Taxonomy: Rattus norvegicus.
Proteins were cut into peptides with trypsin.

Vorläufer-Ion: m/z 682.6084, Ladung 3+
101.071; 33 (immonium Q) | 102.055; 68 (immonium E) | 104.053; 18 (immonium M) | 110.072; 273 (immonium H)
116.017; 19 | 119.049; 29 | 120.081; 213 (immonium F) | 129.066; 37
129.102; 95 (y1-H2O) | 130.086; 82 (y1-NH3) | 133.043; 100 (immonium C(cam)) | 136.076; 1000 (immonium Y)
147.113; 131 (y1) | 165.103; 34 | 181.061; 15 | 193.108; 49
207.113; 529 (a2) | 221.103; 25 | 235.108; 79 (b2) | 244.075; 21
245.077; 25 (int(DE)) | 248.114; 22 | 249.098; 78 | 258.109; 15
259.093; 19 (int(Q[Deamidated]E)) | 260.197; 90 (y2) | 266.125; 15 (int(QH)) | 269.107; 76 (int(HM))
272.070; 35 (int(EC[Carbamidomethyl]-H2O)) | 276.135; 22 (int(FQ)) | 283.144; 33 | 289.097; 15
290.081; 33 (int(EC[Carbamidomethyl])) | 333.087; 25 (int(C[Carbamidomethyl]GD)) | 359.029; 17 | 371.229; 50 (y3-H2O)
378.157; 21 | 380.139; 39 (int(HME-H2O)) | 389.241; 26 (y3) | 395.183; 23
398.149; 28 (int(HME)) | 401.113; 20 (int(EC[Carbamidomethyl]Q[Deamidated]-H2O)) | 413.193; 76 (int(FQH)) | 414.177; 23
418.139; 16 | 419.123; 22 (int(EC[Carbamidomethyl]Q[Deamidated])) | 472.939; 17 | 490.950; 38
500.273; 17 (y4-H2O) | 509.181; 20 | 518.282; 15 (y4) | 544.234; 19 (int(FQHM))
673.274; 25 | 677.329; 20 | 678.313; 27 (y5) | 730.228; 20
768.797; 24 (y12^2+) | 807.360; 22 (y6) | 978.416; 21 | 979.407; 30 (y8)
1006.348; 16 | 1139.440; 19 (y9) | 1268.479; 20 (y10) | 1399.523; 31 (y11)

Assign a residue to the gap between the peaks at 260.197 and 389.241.
Between the peaks lies a gap of 129.044, matching glutamate (E), for which the residue mass is 129.043.

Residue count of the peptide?
It has 16 residues.

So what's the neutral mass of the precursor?
Neutral mass = 3 × (m/z − 1.00728) = 2044.803 Da.

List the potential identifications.
1. AYFQHMEC[Carbamidomethyl]GDEC[Carbamidomethyl]Q[Deamidated]ELK | 99%

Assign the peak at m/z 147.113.
m/z 147.113 is labelled y1, which refers to the last residue (K), charge 1+.

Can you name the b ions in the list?
b2.